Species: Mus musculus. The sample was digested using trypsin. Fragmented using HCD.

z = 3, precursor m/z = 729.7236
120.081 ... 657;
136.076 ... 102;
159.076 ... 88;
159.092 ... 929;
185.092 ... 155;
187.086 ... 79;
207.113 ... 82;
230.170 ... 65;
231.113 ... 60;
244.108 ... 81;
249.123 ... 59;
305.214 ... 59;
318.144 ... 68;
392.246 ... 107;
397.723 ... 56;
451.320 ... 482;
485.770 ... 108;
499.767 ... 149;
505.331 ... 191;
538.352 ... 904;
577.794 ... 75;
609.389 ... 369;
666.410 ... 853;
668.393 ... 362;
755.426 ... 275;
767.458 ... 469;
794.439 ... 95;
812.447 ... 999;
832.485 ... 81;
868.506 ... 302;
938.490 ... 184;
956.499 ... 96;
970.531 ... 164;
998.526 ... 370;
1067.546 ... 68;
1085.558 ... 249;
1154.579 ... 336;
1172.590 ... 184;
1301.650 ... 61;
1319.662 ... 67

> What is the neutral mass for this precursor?
2186.149 Da = 3 × (m/z − 1.00728).

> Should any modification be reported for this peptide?
Yes, as follows: a TMTpro tag on the N-terminus and a TMTpro tag on K15.

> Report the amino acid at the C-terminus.
K = lysine.

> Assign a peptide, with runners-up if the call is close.
1. (+304.21)-SLYSGWSSFTTGASK(+304.21) | 99%

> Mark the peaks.
imm. F 120.081, imm. Y 136.076, int(TG) 159.076, imm. W 159.092, int(FT-H2O) 231.113, int(GW) 244.108, int(FT) 249.123, cleaved tag 305.214, b1 392.246, y1 451.320, b2 505.331, y2 538.352, y3 609.389, y4 666.410, b3 668.393, b4 755.426, y5 767.458, b5-H2O 794.439, b5 812.447, y6 868.506, a6 970.531, b6 998.526, b7-H2O 1067.546, b7 1085.558, b8-H2O 1154.579, b8 1172.590, b9-H2O 1301.650, b9 1319.662

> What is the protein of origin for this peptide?
ADP-ribosylation factor GTPase-activating protein 1 (Arfgap1, Q9EPJ9), residues 206 to 220.